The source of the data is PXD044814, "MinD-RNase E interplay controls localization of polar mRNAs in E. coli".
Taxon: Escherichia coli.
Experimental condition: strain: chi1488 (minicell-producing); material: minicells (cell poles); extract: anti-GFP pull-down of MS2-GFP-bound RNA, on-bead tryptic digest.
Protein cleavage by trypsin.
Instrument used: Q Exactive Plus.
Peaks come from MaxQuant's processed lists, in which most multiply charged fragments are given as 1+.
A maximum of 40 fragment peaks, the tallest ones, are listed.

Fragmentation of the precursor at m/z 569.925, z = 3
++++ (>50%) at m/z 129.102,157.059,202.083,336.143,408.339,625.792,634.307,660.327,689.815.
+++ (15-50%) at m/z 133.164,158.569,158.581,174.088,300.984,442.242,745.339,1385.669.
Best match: SNQQDDMTKNAQAEK
Certainty: fairly high, 90%
Alternative assignments: n/a
Modified residues: none; Elemental formula: C66H110N22O29S; Monoisotopic mass: 1706.7530 Da; Intensity explained: 51%; Cleavages seen: 4 of 14; Protein: Translation initiation factor IF-2 (infB, P0A706); Position in protein: 159-173; Species: Escherichia coli; Precursor neutral mass: 1706.753 Da
Ion assignments: 660.327 [y6], 625.792 [y11++], 689.815 [y12++], 202.083 [b2], 129.102 [y1-H2O], 745.339 [y13-NH3++], 174.088 [a2], 442.242 [int KNAQ]